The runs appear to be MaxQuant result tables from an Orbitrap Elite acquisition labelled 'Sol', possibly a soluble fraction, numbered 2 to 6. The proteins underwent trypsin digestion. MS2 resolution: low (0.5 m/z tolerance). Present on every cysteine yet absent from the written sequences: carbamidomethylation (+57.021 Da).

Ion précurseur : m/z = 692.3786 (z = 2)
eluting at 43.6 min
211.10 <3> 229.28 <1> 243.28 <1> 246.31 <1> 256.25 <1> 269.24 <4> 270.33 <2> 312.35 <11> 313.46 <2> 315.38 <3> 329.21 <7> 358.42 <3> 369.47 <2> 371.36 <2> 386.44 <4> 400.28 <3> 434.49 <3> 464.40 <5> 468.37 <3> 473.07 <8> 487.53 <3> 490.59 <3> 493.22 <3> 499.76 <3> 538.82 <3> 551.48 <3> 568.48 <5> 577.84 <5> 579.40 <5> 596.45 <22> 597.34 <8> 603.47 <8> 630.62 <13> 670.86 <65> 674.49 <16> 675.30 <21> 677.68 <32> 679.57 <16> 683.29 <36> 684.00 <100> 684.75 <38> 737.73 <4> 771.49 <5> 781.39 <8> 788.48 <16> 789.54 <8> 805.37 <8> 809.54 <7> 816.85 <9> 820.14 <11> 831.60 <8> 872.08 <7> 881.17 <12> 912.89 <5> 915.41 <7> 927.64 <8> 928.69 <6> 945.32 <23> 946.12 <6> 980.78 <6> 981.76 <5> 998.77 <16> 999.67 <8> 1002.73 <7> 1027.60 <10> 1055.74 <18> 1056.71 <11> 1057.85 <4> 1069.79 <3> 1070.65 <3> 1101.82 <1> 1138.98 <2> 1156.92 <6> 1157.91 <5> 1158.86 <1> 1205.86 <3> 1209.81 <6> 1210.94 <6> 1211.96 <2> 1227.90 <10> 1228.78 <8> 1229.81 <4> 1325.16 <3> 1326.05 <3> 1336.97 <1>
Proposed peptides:
#1 RASAPLPGFSAPGR | confident, 99%
Modified residues: none
Molecular formula: C61H98N20O17
Theoretical neutral mass: 1382.7419 Da
Explained intensity: 32%
Observed mass: 1382.743 Da
Order taken from the database: P5-L6, P7-F9, P12-R14
Annotated peaks:
ion	m/z
y3-NH3	312.35
b3	315.38
y3	329.21
a4	358.42
b4-NH3	369.47
b4	386.44
y4	400.28
y5	487.53
a6	568.48
b6-NH3	579.40
b6	596.45
b6 13C	597.34
y7-NH3	674.49
prec-H2O^2	683.29
y8-NH3	771.49
y8	788.48
y8 13C	789.54
y10-H2O	980.78
y10	998.77
y10 13C	999.67
b11	1055.74
b11 13C	1056.71
y11	1069.79
y12	1156.92
y12 13C	1157.91
y13	1227.90
y13 13C	1228.78